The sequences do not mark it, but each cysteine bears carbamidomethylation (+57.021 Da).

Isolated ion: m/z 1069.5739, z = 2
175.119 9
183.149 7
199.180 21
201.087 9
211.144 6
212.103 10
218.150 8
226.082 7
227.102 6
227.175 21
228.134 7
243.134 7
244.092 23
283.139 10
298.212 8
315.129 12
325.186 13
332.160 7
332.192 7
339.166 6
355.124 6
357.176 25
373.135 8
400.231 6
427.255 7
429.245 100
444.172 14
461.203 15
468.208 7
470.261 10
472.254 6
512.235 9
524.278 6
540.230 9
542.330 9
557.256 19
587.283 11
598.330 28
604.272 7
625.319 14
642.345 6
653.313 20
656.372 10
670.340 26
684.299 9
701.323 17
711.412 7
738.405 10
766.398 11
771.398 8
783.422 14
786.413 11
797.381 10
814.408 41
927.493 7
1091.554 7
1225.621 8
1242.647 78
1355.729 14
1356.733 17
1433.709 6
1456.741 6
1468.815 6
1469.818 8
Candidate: LIAENELLPLNFDNIPNAK
ID confidence: confident
Modified residues: none
Formula: C97H156N24O30
Precursor mass error: -4.1 ppm
Bond coverage: 12 of 18
From protein: Extracellular solute-binding protein family 1 (Cthe_0747, A3DDF3)
Residues: 95-113
Protein's organism: Acetivibrio thermocellus
Observed mass: 2137.133 Da
Residues whose order the peaks leave open: N5-E6, P9-F12, A18-K19
Annotated peaks: [(218.150, "y2"), (332.192, "y3"), (429.245, "y4"), (542.330, "y5"), (656.372, "y6"), (771.398, "y7"), (1242.647, "y11"), (1355.729, "y12"), (1468.815, "y13"), (227.175, "b2"), (298.212, "b3"), (427.255, "b4"), (670.340, "b6"), (783.422, "b7"), (1225.621, "y11-NH3"), (653.313, "b6-NH3"), (766.398, "b7-NH3"), (199.180, "a2"), (642.345, "a6"), (183.149, "internal LP-CO"), (201.087, "internal AE"), (211.144, "internal LP"), (212.103, "internal PN"), (226.082, "internal EN-H2O"), (228.134, "internal LN"), (243.134, "internal EL"), (244.092, "internal EN"), (283.139, "internal PNA"), (315.129, "internal AEN"), (325.186, "internal PLN"), (339.166, "internal NEL-H2O"), (355.124, "internal ENE-H2O"), (357.176, "internal NEL"), (373.135, "internal ENE"), (444.172, "internal AENE"), (470.261, "internal NELL"), (472.254, "internal PLNF"), (587.283, "internal PLNFD"), (701.323, "internal PLNFDN"), (1356.733, "y12 M+1"), (1469.818, "y13 M+1")]

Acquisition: Conditions of this sample: organism: SEM1b microbial consortium (Ruminiclostridium thermocellum, Coprothermobacter proteolyticus, Methanothermobacter thermautotrophicus and others); material: cells from culture; medium: spruce cellulose medium; time: 18 h. The enzyme used for digestion was trypsin. The measurements used Q Exactive as the mass spectrometer and HCD for fragmentation.